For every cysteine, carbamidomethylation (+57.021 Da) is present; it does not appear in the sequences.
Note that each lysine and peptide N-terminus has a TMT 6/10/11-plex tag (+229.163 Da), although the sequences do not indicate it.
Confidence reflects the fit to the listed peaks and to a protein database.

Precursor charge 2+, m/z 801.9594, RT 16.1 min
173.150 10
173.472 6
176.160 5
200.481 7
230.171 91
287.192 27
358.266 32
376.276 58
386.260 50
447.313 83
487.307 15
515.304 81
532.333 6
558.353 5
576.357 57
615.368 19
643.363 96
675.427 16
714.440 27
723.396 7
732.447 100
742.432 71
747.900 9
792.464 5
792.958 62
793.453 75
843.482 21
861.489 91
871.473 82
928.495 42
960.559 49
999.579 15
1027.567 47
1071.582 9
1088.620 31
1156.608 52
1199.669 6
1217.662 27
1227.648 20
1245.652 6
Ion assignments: 230.171 tag ion, 287.192 b1, 358.266 a2, 376.276 y1, 386.260 b2, 447.313 y2, 487.307 a3, 515.304 b3, 576.357 y3, 615.368 a4, 643.363 b4, 675.427 y4, 714.440 y5-H2O, 732.447 y5, 742.432 b5, 792.958 precursor-H2O++, 793.453 precursor-NH3++, 843.482 y6-H2O, 861.489 y6, 871.473 b6, 928.495 b7, 960.559 y7, 1027.567 b8, 1071.582 y8-NH3, 1088.620 y8, 1156.608 b9, 1217.662 y9, 1227.648 b10
Top hit: GVEQVEGVEAK
ID confidence: 99%
Modifications: only the fixed ones; Monoisotopic mass: 1601.9030 Da; Intensity explained: 94%; Residues whose order the peaks leave open: none

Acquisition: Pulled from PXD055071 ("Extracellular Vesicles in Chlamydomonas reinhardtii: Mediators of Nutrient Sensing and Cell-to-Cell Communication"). Sample source (organism): Chlamydomonas reinhardtii. The sample: material: extracellular vesicles from culture medium. Digestion enzyme: trypsin. Fragment spectra were generated by HCD and measured on Orbitrap Fusion.